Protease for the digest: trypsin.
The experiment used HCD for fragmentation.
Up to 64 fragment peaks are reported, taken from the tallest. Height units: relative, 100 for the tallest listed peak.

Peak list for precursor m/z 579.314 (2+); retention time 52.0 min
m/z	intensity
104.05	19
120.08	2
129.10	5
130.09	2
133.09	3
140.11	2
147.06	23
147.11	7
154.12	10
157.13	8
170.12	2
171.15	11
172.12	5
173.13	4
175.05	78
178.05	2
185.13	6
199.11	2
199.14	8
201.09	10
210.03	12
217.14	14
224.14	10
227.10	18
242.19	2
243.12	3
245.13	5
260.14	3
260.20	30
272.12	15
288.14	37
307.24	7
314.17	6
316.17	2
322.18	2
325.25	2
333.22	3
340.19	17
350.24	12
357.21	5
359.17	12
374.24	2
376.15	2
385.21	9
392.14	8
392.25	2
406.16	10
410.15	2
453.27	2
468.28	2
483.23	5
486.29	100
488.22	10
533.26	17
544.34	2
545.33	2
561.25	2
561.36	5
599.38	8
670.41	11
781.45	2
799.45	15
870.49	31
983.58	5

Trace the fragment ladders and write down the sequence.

In neutral form, the 2+ precursor at m/z 579.314 has a mass of 1156.613 Da.

y series, reading in from the C-terminus, initial value water plus a proton (19.018):
y1 147.11: +128.09 = K
y2 260.20: +113.09 = L/I
y4 486.29: +226.09 = a gap (could be E + P, in either order)
y5 599.38: +113.09 = L/I
y6 670.41: +71.03 = A
y7 799.45: +129.04 = E
y8 870.49: +71.04 = A
y9 983.58: +113.09 = L/I
Going from the last y ion to the whole peptide (MH+): 174.04 = residues not identified by this step

From a start of one proton (1.007), the b ions read from the N-terminal end:
b? 175.05: +174.04 = residues not identified by this step
b? 288.14: +113.09 = L/I
b? 359.17: +71.03 = A
b? 488.22: +129.05 = E

That gives <gap 174.04>LAEAL<gap 226.09>LK; these steps do not settle the rest. Leu and Ile weigh the same, so both are written L.

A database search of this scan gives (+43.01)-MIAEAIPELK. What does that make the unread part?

- (+43.01)-M: calculated 174.046, observed 174.04
- PE: calculated 226.095, observed 226.09
The peptide's calculated mass is 1156.616 Da.

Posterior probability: 90%
Assignments:
y(4): 486.29
b(1): 175.05
b(2): 288.14
y(8): 870.49
y(2): 260.20
a(1): 147.06
immonium M: 104.05
internal-PE: 227.10
internal-IPE: 340.19
internal-AEA: 272.12
y(7): 799.45
b(3): 359.17
y(6): 670.41
internal-AE: 201.09
b(4): 488.22
internal-IAEA: 385.21
y(5): 599.38
internal-IA-CO: 157.13
y(1): 147.11
internal-IAE: 314.17
internal-IA: 185.13
y(9): 983.58
y(1)-H2O: 129.10
a(2): 260.14
y(4)-H2O: 468.28
y(2)-H2O: 242.19
y(7)-H2O: 781.45
internal-PE-CO: 199.11
y(1)-NH3: 130.09
internal-IPEL: 453.27